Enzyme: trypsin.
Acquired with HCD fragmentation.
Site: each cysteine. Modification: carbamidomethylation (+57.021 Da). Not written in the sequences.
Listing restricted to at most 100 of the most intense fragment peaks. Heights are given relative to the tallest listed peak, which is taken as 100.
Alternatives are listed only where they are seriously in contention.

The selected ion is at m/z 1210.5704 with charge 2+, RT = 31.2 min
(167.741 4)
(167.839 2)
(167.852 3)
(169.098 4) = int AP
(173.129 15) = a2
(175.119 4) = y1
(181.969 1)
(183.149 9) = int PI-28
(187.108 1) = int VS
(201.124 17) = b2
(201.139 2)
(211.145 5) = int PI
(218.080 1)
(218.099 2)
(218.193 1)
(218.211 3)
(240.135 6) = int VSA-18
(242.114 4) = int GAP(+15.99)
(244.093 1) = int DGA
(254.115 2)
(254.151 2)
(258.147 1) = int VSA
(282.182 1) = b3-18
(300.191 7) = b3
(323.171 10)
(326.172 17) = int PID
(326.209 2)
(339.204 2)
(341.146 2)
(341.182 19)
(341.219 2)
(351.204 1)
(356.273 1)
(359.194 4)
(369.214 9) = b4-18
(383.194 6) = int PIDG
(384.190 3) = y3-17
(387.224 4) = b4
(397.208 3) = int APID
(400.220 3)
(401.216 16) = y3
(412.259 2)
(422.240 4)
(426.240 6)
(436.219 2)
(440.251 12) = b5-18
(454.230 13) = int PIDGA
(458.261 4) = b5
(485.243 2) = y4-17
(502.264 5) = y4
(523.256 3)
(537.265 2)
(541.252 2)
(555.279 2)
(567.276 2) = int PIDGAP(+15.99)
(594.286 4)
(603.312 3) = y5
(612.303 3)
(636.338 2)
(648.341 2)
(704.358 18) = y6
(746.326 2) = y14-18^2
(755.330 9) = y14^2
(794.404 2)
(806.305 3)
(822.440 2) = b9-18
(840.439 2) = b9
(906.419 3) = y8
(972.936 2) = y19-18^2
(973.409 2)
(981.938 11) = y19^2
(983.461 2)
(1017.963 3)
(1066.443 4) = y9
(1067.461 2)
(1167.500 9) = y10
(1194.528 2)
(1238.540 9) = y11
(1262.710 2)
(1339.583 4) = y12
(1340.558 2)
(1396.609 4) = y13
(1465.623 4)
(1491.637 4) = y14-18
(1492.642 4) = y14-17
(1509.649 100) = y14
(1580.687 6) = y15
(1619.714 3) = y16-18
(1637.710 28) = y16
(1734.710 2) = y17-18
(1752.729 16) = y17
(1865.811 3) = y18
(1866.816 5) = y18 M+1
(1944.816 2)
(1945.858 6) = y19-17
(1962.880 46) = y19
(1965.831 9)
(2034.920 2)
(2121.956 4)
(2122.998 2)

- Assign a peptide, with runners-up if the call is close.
  TVVSAPIDGAP(+15.99)GTATCSDTTTPER (90%)

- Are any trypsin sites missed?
  It has none.

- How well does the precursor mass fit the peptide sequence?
  Calculated m/z: 1210.5659; error: +3.7 ppm.

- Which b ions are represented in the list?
  b2, b3, b4, b5 and b9.

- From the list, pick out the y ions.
  y1, y3, y4, y5, y6, y8, y9, y10, y11, y12, y13, y14, y15, y16, y17, y18 and y19.